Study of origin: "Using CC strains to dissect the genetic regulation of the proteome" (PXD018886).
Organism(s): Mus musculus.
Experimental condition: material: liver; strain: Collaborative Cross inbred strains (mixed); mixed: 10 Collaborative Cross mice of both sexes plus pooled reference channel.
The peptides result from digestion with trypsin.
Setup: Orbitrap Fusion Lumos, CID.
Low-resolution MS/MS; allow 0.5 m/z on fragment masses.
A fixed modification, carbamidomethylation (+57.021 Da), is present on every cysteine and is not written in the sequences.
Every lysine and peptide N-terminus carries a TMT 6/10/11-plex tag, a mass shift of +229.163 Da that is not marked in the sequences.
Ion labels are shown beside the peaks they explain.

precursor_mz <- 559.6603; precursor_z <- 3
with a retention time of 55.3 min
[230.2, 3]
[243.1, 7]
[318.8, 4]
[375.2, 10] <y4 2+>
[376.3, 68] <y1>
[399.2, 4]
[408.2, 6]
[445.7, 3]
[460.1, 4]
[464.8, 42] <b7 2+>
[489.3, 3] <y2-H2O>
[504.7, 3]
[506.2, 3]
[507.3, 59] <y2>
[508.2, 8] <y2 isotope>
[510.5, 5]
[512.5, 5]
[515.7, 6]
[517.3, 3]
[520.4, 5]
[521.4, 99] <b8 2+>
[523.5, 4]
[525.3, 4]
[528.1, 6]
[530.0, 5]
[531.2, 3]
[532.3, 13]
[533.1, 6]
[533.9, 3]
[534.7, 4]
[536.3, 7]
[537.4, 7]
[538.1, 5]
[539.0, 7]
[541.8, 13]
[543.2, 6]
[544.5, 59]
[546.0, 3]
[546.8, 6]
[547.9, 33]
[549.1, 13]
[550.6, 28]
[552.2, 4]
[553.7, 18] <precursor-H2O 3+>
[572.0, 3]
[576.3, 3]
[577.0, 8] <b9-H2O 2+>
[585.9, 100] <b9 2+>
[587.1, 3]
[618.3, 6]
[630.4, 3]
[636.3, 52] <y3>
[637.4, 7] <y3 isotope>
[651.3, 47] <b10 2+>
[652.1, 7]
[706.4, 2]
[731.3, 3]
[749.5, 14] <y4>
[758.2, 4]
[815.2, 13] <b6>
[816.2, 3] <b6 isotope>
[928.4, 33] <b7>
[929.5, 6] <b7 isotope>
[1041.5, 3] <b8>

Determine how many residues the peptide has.
Length: 11 residues.

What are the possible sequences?
  ALDQTGLLEMK (confidence 99%)

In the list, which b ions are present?
b6, b7, b8, b9 and b10.

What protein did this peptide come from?
Protein transport protein Sec23A (Sec23a, Q01405), residues 351 to 361; it is shared, with other genes numbering 1.

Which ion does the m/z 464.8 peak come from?
That peak, m/z 464.8, is b7 2+: the first 7 residues (ALDQTGL), charge 2+.